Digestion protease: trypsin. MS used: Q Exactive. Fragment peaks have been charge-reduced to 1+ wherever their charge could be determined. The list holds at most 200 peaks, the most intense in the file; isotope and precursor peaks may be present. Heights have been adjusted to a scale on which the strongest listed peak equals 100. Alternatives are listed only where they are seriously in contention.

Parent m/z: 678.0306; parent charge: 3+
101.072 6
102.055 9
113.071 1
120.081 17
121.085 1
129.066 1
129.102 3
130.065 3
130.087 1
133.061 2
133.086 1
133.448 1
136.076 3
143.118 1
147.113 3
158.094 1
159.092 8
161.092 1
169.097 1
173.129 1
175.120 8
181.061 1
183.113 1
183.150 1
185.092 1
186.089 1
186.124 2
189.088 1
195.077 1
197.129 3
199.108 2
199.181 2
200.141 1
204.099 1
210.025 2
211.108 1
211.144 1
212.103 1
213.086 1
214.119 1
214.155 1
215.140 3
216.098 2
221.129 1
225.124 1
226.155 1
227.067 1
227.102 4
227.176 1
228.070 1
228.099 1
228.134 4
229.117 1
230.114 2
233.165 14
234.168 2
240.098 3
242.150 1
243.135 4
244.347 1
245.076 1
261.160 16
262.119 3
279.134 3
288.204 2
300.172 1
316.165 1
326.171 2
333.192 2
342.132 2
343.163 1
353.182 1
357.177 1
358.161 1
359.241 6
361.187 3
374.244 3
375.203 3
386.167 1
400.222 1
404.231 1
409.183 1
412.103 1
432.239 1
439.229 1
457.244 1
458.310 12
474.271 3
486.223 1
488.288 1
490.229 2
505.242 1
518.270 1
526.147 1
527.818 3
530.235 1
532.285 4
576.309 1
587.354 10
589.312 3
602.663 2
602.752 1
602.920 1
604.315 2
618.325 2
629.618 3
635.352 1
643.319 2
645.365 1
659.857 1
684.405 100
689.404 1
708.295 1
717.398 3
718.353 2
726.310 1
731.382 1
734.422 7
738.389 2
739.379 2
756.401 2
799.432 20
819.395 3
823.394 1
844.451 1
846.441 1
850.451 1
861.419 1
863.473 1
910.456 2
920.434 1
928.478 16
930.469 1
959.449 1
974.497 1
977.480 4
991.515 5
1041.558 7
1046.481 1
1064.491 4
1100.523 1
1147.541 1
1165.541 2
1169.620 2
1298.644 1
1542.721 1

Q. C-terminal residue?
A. Arginine, R.

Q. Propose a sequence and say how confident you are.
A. FLIFNVEQLEDPEVALR, 0.99

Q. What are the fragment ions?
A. 175.120 (y1) | 288.204 (y2) | 359.241 (y3) | 458.310 (y4) | 587.354 (y5) | 684.405 (y6) | 799.432 (y7) | 400.222 (y7++) | 928.478 (y8) | 1041.558 (y9) | 1169.620 (y10) | 261.160 (b2) | 374.244 (b3) | 635.352 (b5) | 734.422 (b6) | 863.473 (b7) | 991.515 (b8) | 158.094 (y1-NH3) | 910.456 (y8-H2O) | 576.309 (y10-H2O++) | 618.325 (b5-NH3) | 717.398 (b6-NH3) | 846.441 (b7-NH3) | 974.497 (b8-NH3) | 233.165 (a2) | 185.092 (internal DP-CO) | 186.124 (internal NV-CO) | 199.108 (internal PE-CO) | 199.181 (internal LI-CO) | 211.108 (internal VE-H2O) | 213.086 (internal DP) | 214.119 (internal NV) | 214.155 (internal QL-CO) | 215.140 (internal LE-CO) | 225.124 (internal LE-H2O) | 227.067 (internal ED-H2O) | 227.102 (internal PE) | 227.176 (internal LI) | 229.117 (internal VE) | 242.150 (internal QL) | 243.135 (internal LE) | 245.076 (internal ED) | 262.119 (internal FN) | 326.171 (internal PEV) | 342.132 (internal EDP) | 343.163 (internal NVE) | 357.177 (internal VEQ) | 358.161 (internal LED) | 361.187 (internal FNV) | 375.203 (internal IFN) | 474.271 (internal IFNV) | 486.223 (internal QLED) | 488.288 (internal LIFN) | 490.229 (internal FNVE) | 101.072 (Imm-Q) | 102.055 (Imm-E) | 120.081 (Imm-F) | 121.085 (Imm-F isotope) | 234.168 (a2 isotope)